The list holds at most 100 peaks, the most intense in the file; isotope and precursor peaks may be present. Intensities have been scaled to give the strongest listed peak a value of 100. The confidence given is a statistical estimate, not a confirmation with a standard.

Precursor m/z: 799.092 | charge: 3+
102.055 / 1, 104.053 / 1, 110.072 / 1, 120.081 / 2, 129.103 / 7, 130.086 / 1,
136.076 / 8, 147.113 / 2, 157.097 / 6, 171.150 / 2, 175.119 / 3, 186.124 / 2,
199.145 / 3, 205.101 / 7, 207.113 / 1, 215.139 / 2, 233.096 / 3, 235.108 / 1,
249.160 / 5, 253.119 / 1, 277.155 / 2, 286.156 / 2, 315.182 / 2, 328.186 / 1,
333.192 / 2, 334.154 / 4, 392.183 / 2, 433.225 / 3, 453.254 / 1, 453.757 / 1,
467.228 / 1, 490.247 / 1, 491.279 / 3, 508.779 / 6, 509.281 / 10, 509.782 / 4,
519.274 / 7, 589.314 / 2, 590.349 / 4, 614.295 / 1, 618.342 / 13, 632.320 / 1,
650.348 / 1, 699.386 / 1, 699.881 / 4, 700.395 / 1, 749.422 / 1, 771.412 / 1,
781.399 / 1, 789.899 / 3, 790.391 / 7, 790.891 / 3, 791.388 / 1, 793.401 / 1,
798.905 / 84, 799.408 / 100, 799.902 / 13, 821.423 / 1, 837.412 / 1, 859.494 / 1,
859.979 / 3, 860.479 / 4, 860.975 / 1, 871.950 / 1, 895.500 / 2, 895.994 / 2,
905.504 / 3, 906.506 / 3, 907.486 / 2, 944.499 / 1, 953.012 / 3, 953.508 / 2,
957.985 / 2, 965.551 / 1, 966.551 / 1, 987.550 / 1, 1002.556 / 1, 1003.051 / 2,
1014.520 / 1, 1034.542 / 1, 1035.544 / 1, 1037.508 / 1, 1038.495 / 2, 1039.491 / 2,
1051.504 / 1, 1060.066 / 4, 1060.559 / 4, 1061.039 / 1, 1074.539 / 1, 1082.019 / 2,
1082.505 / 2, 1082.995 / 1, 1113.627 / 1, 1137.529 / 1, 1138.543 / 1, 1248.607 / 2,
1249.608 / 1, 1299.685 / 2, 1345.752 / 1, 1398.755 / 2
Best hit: YLDVDAPYLTEKQQATIIGTR
Confidence: moderate
Other candidates: YLDVDAPYLTEKQQATLIGTR, very low
The sequence fits with Ile and with Leu.
Matched peaks, assuming the first:
175.119: y1 +R
333.192: y3 +GT
859.494: y8
987.550: y9 +Q
1345.752: y12 +TEK
859.979: y15^2 +PYL
895.500: y16^2 +A
953.012: y17^2 +D
1002.556: y18^2 +V
1060.066: y19^2 +D
277.155: b2 +YL
392.183: b3 +D
315.182: y3-18
944.499: y17-17^2
249.160: a2
102.055: E immonium
136.076: Y immonium
860.479: y15^2 13C
860.975: y15^2 13C2
895.994: y16^2 13C
953.508: y17^2 13C
1003.051: y18^2 13C
1060.559: y19^2 13C

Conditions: The study's record names Nitratidesulfovibrio vulgaris str. Hildenborough and Methanococcus maripaludis S2. The sample: treatment: monoculture; material: whole cells; medium: CCMA medium, anaerobic, 37 °C; time: stationary phase. Digestion was done with trypsin. The peptide ions were fragmented by HCD; the mass spectrometer was Orbitrap Exploris 480.